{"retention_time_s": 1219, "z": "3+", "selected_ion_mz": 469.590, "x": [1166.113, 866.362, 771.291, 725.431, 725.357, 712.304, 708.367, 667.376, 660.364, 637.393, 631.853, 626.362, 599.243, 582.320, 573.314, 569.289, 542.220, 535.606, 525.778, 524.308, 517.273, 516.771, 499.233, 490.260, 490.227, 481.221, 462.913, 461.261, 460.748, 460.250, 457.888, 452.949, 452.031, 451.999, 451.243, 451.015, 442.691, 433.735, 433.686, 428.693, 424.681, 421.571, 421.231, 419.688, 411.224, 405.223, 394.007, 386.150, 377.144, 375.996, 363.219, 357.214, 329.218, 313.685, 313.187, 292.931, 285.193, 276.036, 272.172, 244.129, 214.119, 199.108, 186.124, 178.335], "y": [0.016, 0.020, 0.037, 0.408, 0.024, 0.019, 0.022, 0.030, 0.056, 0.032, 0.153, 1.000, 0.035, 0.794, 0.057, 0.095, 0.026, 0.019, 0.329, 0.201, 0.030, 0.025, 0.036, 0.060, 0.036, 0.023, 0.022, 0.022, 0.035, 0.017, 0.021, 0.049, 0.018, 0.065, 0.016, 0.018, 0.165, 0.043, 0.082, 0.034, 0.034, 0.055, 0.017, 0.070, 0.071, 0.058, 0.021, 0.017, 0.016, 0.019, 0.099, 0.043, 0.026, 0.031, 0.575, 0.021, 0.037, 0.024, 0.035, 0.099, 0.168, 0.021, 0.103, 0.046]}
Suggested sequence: SGVIATSAHWLHK, uncertain, 45%; or SGVIATSAHWIHK, uncertain, 45%
The sequence fits with Ile and with Leu.
Matched peaks for the first candidate:
- b3, 244.129
- a4, 329.218
- b4, 357.214
- y11+++, 421.571
- y8++, 490.260
- y9-H2O++, 516.771
- y9-H2O++ isotope, 517.273
- y9++, 525.778
- y10-H2O++, 573.314
- y10++, 582.320
- y11++, 631.853
- y12++, 660.364

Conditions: Species of origin: Staphylococcus aureus. Recorded for this sample: strain: USA300 JE2; material: cells; medium: tryptic soy agar with 100 mM MgCl2; time: 24 h growth; extract: streptavidin enrichment of probe-labelled proteins. Protein cleavage by trypsin. MS/MS on LTQ Orbitrap, fragmentation by CID.